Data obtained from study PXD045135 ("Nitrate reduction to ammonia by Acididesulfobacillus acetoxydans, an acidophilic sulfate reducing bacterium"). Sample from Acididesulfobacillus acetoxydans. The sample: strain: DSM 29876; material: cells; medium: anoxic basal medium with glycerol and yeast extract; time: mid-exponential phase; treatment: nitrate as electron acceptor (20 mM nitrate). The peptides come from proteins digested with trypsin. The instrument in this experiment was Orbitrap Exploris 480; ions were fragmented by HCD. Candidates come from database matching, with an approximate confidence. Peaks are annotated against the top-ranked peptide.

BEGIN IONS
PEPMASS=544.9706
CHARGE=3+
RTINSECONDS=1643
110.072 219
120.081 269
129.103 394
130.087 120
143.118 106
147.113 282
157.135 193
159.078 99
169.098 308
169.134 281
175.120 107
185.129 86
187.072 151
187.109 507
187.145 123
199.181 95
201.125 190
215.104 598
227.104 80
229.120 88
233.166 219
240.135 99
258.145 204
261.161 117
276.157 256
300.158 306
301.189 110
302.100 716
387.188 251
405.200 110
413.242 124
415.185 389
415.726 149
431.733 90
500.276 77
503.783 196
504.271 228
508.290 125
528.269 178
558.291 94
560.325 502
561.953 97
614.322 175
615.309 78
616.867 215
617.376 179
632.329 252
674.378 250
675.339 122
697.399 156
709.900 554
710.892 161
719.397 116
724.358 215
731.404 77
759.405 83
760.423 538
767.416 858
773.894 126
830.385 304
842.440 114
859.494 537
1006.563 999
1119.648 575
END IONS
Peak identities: 147.113 [y1]; 276.157 [y2]; 405.200 [y3]; 504.271 [y4]; 632.329 [y5]; 760.423 [y6]; 859.494 [y7]; 1006.563 [y8]; 503.783 [y8 2+]; 1119.648 [y9]; 560.325 [y9 2+]; 616.867 [y10 2+]; 674.378 [y11 2+]; 709.900 [y12 2+]; 767.416 [y13 2+]; 215.104 [b2]; 129.103 [y1-H2O]; 130.087 [y1-NH3]; 387.188 [y3-H2O]; 614.322 [y5-H2O]; 187.109 [a2]; 258.145 [a3]; 159.078 [internal DA-CO]; 187.072 [internal DA]; 201.125 [internal DI-CO]; 229.120 [internal DI]; 233.166 [internal LF-CO]; 261.161 [internal LF]; 300.158 [internal ADI]; 302.100 [internal DAD]; 413.242 [internal ADIL]; 415.185 [internal DADI]; 120.081 [immonium F]
Sequence: VDADILFVKQVEEK
Confidence: 0.99
Modifications: none
Chemical formula: C74H121N17O24
Precursor mass error: +7.9 ppm
Matched intensity: 72%
Bond coverage: 13 of 13
From protein: MarR-type HTH domain protein (DEACI_0139, A0A8S0VVH8)
Residues: 2-15
Taxon: Acididesulfobacillus acetoxydans
Observed mass: 1631.890 Da